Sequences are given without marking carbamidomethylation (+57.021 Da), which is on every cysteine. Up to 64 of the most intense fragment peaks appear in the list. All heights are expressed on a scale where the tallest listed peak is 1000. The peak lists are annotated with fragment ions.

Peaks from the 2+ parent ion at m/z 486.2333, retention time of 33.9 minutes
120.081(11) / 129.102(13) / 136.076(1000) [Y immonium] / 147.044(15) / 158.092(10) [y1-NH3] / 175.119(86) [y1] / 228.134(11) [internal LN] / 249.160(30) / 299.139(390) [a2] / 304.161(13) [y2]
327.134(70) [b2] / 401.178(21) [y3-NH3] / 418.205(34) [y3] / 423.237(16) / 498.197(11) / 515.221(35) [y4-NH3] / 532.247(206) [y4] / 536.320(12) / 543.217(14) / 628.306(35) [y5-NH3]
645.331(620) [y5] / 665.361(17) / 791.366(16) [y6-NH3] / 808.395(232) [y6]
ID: YYLNNER, 99%
Modified residues: none
Molecular formula: C43H62N12O14
Monoisotopic mass: 970.4508 Da
Precursor mass error: +1.2 ppm
Explained intensity: 95%
From protein: Vitellogenin domain-containing protein (apobb.1, A0A8C4GX89)
Protein positions: 1240-1246
Species: Dicentrarchus labrax
Measured neutral mass: 970.452 Da
Termini: one end was not made by the enzyme
Order not shown by the fragments: none

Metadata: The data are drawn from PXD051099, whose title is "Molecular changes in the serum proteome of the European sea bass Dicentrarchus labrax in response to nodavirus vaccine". Source species: Dicentrarchus labrax. Protein digestion was performed with trypsin. Acquired on Orbitrap Exploris 480.